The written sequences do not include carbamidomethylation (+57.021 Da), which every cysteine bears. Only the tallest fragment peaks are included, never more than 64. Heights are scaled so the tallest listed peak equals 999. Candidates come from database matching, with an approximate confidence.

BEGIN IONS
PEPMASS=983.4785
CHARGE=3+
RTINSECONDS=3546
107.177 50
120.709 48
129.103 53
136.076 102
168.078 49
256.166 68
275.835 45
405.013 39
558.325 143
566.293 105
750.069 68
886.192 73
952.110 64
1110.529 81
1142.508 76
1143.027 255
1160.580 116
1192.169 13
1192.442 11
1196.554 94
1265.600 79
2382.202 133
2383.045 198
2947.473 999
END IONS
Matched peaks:
- y5, 558.325
- y22++, 1265.600
- b3, 256.166
- b5, 566.293
- b11-NH3, 1196.554
- a2, 129.103
- imm. Y, 136.076
Possible peptides:
- VGVYFVSSM(ox)NLNRPHGEETQEPVQSK 0.60
- other 0.40
Neutral mass: 2947.414 Da

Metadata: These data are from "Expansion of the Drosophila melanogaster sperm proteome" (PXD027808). The sample is from Drosophila melanogaster. The sample: strain: w1118; material: sperm from seminal vesicles; time: 7 days old; medium: cornmeal medium. Proteolysis was carried out with trypsin. MS/MS acquired on Q Exactive.